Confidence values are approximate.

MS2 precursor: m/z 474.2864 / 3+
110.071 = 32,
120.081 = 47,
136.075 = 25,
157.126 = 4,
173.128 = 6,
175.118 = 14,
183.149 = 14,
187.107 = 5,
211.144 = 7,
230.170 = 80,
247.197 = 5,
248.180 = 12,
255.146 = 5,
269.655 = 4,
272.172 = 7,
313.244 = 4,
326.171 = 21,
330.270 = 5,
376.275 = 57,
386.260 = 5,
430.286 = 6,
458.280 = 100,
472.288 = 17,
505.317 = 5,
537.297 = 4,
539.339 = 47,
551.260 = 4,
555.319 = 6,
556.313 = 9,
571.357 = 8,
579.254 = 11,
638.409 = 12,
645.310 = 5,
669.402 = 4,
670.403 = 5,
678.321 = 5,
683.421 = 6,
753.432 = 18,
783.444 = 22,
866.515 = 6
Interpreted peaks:
y1 +K[+229.1629]: 376.275
y2 +Y: 539.339
y3 +V: 638.409
y4 +D: 753.432
y5 +L: 866.515
b1 +[+229.1629]-K[+100.0160]: 458.280
b4 +PLD: 783.444
b2-NH3++: 269.655
a1: 430.286
int PL-CO: 183.149
int PL: 211.144
int PLD: 326.171
immonium Y: 136.075
whole tag: 230.170
First choice: [+229.1629]-K[+100.0160]PLDVYK[+229.1629]
ID confidence: good
PTMs: a TMT 6/10/11-plex tag on the N-terminus, succinylation on K1 and a TMT 6/10/11-plex tag on K7
Formula: C61[13C]8H111N11[15N]2O18
Mass error: -0.4 ppm
From protein: Autotaxin (ENPP2, Q13822)
Residues: 457-463
Neutral mass: 1419.837 Da
Stretches of unproven order: none

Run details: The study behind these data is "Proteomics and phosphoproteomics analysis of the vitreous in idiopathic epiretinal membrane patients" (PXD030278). Origin (species): Homo sapiens. The sample: material: vitreous humor. Proteins were digested with trypsin. The instrument was Orbitrap Exploris 480, and the fragmentation method was HCD.